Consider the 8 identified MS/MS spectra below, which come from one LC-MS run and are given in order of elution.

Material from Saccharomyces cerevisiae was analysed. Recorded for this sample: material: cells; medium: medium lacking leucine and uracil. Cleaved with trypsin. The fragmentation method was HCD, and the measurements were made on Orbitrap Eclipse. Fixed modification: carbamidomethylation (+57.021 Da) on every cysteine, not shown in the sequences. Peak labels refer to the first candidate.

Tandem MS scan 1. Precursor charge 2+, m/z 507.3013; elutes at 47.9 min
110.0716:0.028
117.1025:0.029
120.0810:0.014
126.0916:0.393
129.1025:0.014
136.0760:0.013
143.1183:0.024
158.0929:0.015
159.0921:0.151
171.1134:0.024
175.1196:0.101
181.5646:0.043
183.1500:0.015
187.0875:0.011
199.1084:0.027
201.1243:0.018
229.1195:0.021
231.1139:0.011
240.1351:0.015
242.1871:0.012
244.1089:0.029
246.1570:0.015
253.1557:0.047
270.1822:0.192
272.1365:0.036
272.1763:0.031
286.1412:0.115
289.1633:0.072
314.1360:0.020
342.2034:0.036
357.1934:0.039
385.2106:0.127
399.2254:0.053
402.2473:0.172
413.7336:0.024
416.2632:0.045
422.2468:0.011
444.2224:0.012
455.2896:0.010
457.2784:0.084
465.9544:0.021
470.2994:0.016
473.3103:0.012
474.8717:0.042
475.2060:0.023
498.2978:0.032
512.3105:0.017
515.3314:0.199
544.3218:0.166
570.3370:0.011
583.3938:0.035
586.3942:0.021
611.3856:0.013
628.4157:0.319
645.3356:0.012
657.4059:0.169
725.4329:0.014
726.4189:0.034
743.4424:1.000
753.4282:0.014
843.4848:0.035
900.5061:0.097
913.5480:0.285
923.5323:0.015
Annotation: {"175.12": "y1 +R", "246.16": "y2 +A", "416.26": "y3 +K(ac)", "544.32": "y4 +Q", "657.41": "y5 +I", "843.48": "y6 +W", "422.25": "y6++", "900.51": "y7 +G", "171.11": "b2 +LG", "357.19": "b3 +W", "158.09": "y1-NH3", "413.73": "y6-NH3++", "143.12": "a2", "498.30": "prec-H2O++", "126.09": "immonium K(ac)-NH3", "159.09": "immonium W"}
Top candidate: LGWIQK(ac)AR
Certainty: very strong, 99%
Chemical formula: C47H76N14O11
Error: +6.2 ppm
Intensity explained: 28%

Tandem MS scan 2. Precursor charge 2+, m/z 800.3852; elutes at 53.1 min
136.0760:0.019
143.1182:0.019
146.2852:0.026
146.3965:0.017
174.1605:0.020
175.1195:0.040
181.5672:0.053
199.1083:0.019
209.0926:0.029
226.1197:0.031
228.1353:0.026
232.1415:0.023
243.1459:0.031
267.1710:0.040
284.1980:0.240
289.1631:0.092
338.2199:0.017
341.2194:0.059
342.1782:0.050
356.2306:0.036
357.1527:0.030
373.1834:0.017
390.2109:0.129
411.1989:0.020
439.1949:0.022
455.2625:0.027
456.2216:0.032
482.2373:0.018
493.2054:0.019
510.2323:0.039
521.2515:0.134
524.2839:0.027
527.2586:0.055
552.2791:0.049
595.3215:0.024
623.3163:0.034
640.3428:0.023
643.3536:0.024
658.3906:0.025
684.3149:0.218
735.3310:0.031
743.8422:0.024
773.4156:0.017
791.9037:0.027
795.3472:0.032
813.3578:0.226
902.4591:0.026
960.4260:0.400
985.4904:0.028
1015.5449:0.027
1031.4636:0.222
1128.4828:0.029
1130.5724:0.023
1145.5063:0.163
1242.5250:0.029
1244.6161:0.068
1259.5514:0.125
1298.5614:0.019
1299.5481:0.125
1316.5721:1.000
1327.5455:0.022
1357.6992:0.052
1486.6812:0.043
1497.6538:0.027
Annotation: {"175.12": "y1 +R", "232.14": "y2 +G", "289.16": "y3 +G", "390.21": "y4 +T", "521.25": "y5 +M", "684.31": "y6 +Y", "813.36": "y7 +E", "960.43": "y8 +F", "1031.46": "y9 +A", "1145.51": "y10 +N", "1259.55": "y11 +N", "1316.57": "y12 +G", "1486.68": "y13 +K(ac)", "743.84": "y13++", "284.20": "b2 +IK(ac)", "341.22": "b3 +G", "455.26": "b4 +N", "640.34": "b6 +NA", "373.18": "y4-NH3", "795.35": "y7-H2O", "1128.48": "y10-NH3", "1242.53": "y11-NH3", "1298.56": "y12-H2O", "1299.55": "y12-NH3", "735.33": "y13-NH3++", "267.17": "b2-NH3", "552.28": "b5-NH3", "623.32": "b6-NH3", "228.14": "K(ac)G internal", "342.18": "K(ac)GN internal", "357.15": "GNNA internal", "456.22": "K(ac)GNN internal", "136.08": "immonium Y", "143.12": "immonium K(ac)"}
Top candidate: IK(ac)GNNAFEYMTGGR
Certainty: very strong, 99%
Chemical formula: C69H106N20O22S
Error: +2.9 ppm
Intensity explained: 81%

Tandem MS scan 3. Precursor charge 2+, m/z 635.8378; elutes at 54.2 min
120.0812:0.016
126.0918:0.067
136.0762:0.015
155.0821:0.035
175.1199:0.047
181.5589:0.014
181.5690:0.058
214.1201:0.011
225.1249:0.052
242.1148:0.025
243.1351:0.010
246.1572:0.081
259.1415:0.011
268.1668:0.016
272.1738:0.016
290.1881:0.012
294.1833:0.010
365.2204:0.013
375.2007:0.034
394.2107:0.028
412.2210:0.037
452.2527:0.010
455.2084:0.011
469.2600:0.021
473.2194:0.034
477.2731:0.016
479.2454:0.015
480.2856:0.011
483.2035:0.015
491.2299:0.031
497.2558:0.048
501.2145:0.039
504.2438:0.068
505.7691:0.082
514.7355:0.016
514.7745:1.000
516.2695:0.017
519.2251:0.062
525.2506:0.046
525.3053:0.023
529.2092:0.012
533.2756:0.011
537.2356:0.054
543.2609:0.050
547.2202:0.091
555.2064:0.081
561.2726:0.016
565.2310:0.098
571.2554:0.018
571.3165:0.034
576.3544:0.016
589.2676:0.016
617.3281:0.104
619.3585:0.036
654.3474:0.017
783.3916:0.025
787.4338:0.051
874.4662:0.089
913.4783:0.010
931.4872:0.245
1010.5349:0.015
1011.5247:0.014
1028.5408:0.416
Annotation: {"175.12": "y1 +R", "246.16": "y2 +A", "375.20": "y3 +E", "504.24": "y4 +E", "617.33": "y5 +L", "787.43": "y6 +K(ac)", "874.47": "y7 +S", "931.49": "y8 +G", "1028.54": "y9 +P", "514.77": "y9++", "571.32": "y10++ +L", "243.14": "b2 +(ac)-SL", "654.35": "b6", "913.48": "y8-H2O", "1010.53": "y9-H2O", "505.77": "y9-H2O++", "225.12": "b2-H2O", "155.08": "PG internal", "242.11": "PGS internal", "268.17": "LPG internal", "412.22": "PGSK(ac) internal", "525.31": "PGSK(ac)L internal", "126.09": "immonium K(ac)-NH3"}
Top candidate: (ac)-SLPGSK(ac)LEEAR
Certainty: very strong, 99%
Chemical formula: C54H91N15O20
Error: +3.6 ppm
Intensity explained: 69%

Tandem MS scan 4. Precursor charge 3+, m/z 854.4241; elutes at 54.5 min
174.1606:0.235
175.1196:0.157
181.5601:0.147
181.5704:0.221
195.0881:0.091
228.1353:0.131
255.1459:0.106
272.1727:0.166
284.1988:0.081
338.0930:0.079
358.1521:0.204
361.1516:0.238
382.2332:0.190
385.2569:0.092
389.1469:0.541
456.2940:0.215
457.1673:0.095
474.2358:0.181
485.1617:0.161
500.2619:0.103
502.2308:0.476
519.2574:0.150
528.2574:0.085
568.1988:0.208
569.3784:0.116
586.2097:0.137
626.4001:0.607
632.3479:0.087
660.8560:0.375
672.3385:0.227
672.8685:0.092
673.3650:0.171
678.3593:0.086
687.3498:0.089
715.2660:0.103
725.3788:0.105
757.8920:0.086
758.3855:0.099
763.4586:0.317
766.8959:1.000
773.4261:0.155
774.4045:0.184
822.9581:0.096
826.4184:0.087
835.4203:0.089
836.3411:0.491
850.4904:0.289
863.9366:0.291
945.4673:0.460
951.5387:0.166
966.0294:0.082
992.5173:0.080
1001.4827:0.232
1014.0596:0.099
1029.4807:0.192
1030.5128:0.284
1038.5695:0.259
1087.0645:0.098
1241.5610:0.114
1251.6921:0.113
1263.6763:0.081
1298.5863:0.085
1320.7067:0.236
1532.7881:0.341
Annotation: {"175.12": "y1 +R", "272.17": "y2 +P", "385.26": "y3 +L", "456.29": "y4 +A", "569.38": "y5 +I", "626.40": "y6 +G", "763.46": "y7 +H", "382.23": "y7++", "850.49": "y8 +S", "951.54": "y9 +T", "1038.57": "y10 +S", "1263.68": "y12 +PQ", "632.35": "y12++", "1320.71": "y13 +G", "660.86": "y13++", "1532.79": "y15 +PD", "766.90": "y15++", "835.42": "y16++ +H", "863.94": "y17++ +G", "945.47": "y18++ +Y", "1030.51": "y19++ +K(ac)", "1087.06": "y20++ +L", "389.15": "b3 +(pyro)-QNY", "502.23": "b4 +L", "672.34": "b5 +K(ac)", "1029.48": "b8 +YGH", "1241.56": "b10 +PD", "1298.59": "b11 +G", "255.15": "y2-NH3", "757.89": "y15-H2O++", "758.39": "y15-NH3++", "826.42": "y16-H2O++", "361.15": "a3", "474.24": "a4", "1001.48": "a8", "195.09": "GH internal", "284.20": "LK(ac) internal", "358.15": "YGH internal", "528.26": "K(ac)YGH internal"}
Top candidate: (pyro)-QNYLK(ac)YGHPDGPQSTSHGIALPR
Certainty: very strong, 99%
Chemical formula: C114H169N33O35
Error: +1.8 ppm
Intensity explained: 71%

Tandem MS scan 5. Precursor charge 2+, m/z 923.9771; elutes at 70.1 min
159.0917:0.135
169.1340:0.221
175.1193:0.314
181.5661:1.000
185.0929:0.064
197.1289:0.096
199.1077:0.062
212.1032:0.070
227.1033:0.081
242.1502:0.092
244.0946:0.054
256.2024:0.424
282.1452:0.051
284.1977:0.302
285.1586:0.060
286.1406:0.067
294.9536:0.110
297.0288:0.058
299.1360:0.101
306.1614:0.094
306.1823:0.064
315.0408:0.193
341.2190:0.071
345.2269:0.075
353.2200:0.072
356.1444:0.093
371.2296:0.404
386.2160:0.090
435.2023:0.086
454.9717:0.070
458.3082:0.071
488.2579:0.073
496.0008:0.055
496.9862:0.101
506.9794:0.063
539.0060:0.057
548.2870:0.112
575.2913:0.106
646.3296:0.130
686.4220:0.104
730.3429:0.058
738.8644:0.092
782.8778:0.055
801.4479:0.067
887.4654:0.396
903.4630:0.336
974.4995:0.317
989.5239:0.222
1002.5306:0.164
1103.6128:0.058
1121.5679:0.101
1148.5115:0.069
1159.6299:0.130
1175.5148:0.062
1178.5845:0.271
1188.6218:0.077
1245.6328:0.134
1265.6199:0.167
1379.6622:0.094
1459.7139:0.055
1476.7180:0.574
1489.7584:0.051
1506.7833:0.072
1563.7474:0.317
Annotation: {"175.12": "y1 +R", "306.16": "y2 +M", "435.20": "y3 +E", "548.29": "y4 +I", "887.47": "y7 +PIE", "974.50": "y8 +S", "1121.57": "y9 +F", "1178.58": "y10 +G", "1265.62": "y11 +S", "1379.66": "y12 +N", "1476.72": "y13 +P", "738.86": "y13++", "1563.75": "y14 +S", "284.20": "b2 +K(ac)L", "371.23": "b3 +S", "730.34": "y13-NH3++", "353.22": "b3-H2O", "256.20": "a2", "185.09": "SP internal", "212.10": "PN internal", "299.14": "SPN internal"}
Top candidate: K(ac)LSPNSGFSPIEIEMR
Certainty: very strong, 99%
Chemical formula: C81H131N21O26S
Error: +5.5 ppm
Intensity explained: 47%

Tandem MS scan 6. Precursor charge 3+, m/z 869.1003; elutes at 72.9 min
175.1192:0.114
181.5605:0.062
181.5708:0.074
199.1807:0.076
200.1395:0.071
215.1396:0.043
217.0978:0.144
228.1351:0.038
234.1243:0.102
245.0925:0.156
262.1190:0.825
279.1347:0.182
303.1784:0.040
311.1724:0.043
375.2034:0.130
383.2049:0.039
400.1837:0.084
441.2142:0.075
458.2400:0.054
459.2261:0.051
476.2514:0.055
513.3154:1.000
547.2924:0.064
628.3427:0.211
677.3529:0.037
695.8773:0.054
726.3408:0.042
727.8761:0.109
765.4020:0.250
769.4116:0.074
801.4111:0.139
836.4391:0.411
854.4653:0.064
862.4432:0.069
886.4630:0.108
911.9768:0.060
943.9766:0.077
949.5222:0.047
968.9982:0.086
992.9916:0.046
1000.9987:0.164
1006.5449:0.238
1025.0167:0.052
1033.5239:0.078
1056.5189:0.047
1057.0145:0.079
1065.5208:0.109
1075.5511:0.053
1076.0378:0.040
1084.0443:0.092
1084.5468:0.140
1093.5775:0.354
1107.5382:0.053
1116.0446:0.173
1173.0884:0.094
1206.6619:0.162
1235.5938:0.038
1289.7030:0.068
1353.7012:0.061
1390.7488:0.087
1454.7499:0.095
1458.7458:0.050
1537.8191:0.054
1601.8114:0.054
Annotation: {"175.12": "y1 +R", "303.18": "y2 +Q", "513.32": "y4 +PI", "628.34": "y5 +D", "765.40": "y6 +H", "383.20": "y6++", "836.44": "y7 +A", "949.52": "y8 +I", "1006.54": "y9 +G", "1093.58": "y10 +S", "547.29": "y10++", "1206.66": "y11 +L", "1353.70": "y12 +M(ox)", "677.35": "y12++", "1454.75": "y13 +T", "727.88": "y13++", "1601.81": "y14 +F", "801.41": "y14++", "886.46": "y15++ +K(ac)", "943.98": "y16++ +D", "1001.00": "y17++ +N", "1065.52": "y18++ +E", "1116.04": "y19++ +T", "262.12": "b2 +FN", "375.20": "b3 +L", "476.25": "b4 +T", "1289.70": "y12-CH4SO", "1390.75": "y13-CH4SO", "695.88": "y13-CH4SO++", "1537.82": "y14-CH4SO", "769.41": "y14-CH4SO++", "854.47": "y15-CH4SO++", "911.98": "y16-CH4SO++", "969.00": "y17-CH4SO++", "1033.52": "y18-CH4SO++", "1056.52": "y18-H2O++", "1057.01": "y18-NH3++", "1084.04": "y19-CH4SO++", "1107.54": "y19-NH3++", "245.09": "b2-NH3", "458.24": "b4-H2O", "459.23": "b4-NH3", "234.12": "a2", "200.14": "NL-CO internal", "215.14": "LT internal", "228.14": "NL internal", "400.18": "NDK(ac) internal", "1084.55": "y19-CH4SO++ iso1"}
Top candidate: FNLTENDK(ac)FTM(ox)LSGIAHDPIQR
Certainty: very strong, 99%
Chemical formula: C114H177N31O37S
Error: +5.7 ppm
Intensity explained: 85%

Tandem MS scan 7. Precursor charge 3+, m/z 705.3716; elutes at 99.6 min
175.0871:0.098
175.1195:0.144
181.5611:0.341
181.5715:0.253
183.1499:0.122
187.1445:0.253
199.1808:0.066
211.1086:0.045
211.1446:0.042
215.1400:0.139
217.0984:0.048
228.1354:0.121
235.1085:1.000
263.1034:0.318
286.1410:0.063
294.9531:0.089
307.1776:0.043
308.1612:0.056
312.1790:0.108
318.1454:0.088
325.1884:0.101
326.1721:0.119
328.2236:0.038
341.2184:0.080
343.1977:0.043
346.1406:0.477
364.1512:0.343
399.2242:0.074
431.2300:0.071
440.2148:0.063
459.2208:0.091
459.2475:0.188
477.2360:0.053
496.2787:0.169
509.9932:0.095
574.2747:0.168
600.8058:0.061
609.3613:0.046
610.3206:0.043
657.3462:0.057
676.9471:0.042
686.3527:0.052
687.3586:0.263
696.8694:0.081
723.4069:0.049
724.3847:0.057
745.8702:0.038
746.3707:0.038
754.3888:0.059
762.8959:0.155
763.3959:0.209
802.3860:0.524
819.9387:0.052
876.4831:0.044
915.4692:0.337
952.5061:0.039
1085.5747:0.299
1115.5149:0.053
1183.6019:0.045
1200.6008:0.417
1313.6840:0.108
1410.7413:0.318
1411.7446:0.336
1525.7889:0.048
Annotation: {"175.12": "y1 +R", "312.18": "y2 +H", "459.25": "y3 +F", "574.27": "y4 +D", "687.36": "y5 +L", "802.39": "y6 +D", "915.47": "y7 +I", "1085.57": "y8 +K(ac)", "1200.60": "y9 +D", "600.81": "y9++", "1313.68": "y10 +L", "657.35": "y10++", "1410.74": "y11 +P", "762.90": "y12++ +N", "263.10": "b2 +DF", "364.15": "b3 +T", "477.24": "b4 +L", "696.87": "y11-H2O++", "754.39": "y12-NH3++", "346.14": "b3-H2O", "459.22": "b4-H2O", "686.35": "b6-H2O", "235.11": "a2", "183.15": "PL-CO internal", "187.14": "TL-CO internal", "211.14": "PL internal", "215.14": "TL internal", "228.14": "LN internal", "286.14": "DK(ac) internal", "325.19": "LNP internal", "326.17": "PLD internal", "328.22": "TLL internal", "341.22": "LLN internal", "399.22": "LDK(ac) internal", "440.21": "NPLD internal", "496.28": "PLDK(ac) internal", "609.36": "PLDK(ac)I internal", "724.38": "PLDK(ac)ID internal", "763.40": "y12++ iso1", "1411.74": "y11 iso1"}
Top candidate: DFTLLNPLDK(ac)IDLDFHR
Certainty: very strong, 99%
Chemical formula: C97H148N24O29
Error: +4.0 ppm
Intensity explained: 81%

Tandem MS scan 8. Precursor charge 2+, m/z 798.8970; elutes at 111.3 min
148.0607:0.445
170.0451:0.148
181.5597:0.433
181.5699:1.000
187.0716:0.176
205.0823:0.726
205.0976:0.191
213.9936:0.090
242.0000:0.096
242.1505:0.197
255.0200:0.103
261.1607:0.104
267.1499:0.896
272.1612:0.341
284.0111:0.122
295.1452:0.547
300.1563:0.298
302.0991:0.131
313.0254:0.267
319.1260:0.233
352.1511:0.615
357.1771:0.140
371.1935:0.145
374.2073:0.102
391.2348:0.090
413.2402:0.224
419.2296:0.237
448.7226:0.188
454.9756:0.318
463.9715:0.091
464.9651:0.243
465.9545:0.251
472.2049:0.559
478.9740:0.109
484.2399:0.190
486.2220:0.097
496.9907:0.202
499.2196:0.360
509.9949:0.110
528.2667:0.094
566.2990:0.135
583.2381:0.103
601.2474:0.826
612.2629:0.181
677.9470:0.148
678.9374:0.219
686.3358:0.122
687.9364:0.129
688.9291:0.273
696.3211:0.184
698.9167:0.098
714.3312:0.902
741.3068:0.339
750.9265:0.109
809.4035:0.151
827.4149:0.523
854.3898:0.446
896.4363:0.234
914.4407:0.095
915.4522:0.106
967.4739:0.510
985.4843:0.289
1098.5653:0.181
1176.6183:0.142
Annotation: {"148.06": "y1 +E", "205.08": "y2 +G", "352.15": "y3 +F", "499.22": "y4 +F", "302.10": "b3 +DDA", "472.20": "b4 +K(ac)", "601.25": "b5 +E", "714.33": "b6 +L", "827.41": "b7 +I", "914.44": "b8 +S", "985.48": "b9 +A", "1098.57": "b10 +I", "187.07": "y2-H2O", "583.24": "b5-H2O", "696.32": "b6-H2O", "809.40": "b7-H2O", "896.44": "b8-H2O", "448.72": "b8-H2O++", "967.47": "b9-H2O", "484.24": "b9-H2O++", "686.34": "a6", "205.10": "FG internal", "242.15": "AK(ac) internal", "261.16": "IF internal", "267.15": "FF-CO internal", "272.16": "ISA internal", "295.15": "FF internal", "300.16": "K(ac)E internal", "357.18": "DAK(ac) internal", "371.19": "AK(ac)E internal", "413.24": "K(ac)EL internal", "419.23": "SAIF internal", "486.22": "DAK(ac)E internal", "915.45": "b8 iso1"}
Top candidate: DDAK(ac)ELISAIFFGE
Certainty: very strong, 99%
Chemical formula: C73H109N15O25
Error: +4.7 ppm
Intensity explained: 64%